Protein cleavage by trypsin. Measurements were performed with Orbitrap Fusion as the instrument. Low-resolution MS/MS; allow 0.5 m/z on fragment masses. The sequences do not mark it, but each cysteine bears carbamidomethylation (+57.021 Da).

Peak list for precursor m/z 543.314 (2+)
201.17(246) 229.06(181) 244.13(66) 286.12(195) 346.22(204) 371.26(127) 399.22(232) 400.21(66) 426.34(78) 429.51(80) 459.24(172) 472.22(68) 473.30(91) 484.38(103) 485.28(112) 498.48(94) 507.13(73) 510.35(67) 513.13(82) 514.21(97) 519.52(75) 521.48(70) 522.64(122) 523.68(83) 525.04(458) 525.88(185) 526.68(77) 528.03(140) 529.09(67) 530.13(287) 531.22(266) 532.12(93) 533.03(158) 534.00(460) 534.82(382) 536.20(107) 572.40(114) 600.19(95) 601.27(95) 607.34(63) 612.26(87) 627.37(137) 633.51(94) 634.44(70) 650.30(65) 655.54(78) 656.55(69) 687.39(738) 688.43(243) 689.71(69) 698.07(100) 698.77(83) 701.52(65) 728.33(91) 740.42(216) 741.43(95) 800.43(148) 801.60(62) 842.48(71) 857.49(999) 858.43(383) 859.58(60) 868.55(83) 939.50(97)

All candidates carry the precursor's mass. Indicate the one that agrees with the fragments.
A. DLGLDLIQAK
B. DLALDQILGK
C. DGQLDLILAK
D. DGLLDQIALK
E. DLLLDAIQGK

A, sequence DLGLDLIQAK.

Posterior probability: 99%
Matched peaks: 857.49 = y8, 687.39 = y6, 534.00 = prec-H2O++, 858.43 = y8 M+1, 201.17 = a2 or y2-NH3, 688.43 = y6 M+1, 399.22 = b4, 740.42 = b7, 346.22 = y3, 286.12 = b3, 229.06 = b2, 459.24 = y4, 800.43 = y7, 627.37 = b6, 371.26 = a4, 572.40 = y5, 939.50 = b9, 514.21 = b5, 741.43 = b7 M+1, 868.55 = b8, 429.51 = y8++, 400.21 = b4 M+1, 801.60 = y7 M+1